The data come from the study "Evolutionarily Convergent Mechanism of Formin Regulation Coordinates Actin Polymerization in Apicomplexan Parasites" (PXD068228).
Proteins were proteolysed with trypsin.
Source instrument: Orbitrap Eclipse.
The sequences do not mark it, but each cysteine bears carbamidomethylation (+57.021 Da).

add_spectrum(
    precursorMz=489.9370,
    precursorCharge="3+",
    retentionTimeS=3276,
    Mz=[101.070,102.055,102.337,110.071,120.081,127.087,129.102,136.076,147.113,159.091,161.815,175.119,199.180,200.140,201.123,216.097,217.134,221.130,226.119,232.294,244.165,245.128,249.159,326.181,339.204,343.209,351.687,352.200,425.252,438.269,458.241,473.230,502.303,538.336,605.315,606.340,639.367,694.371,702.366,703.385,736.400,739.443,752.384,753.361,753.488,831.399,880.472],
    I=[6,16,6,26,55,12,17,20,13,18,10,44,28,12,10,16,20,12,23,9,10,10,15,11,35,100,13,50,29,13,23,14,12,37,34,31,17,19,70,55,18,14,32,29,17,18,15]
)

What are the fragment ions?
ion	m/z
y1	175.119
y3	343.209
y4	458.241
y5	605.315
y6	702.366
y6++	351.687
y7	831.399
b2	200.140
b4	425.252
b5	538.336
y3-NH3	326.181
internal PQL	339.204
internal PQLV	438.269
Q immonium	101.070
E immonium	102.055
F immonium	120.081

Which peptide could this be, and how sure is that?
KAPQLVEPFDPAR
Est. probability: 99%
Other contenders: nothing close

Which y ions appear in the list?
y1, y3, y4, y5, y6 and y7.

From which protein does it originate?
XRN 5'-3' exonuclease N-terminus protein (TGME49_242830, A0A125YXQ5), residues 856 to 868.

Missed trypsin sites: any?
1, located after K1.

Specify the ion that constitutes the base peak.
m/z 343.209 corresponds to y3, i.e. the last 3 residues (PAR), charge 1+.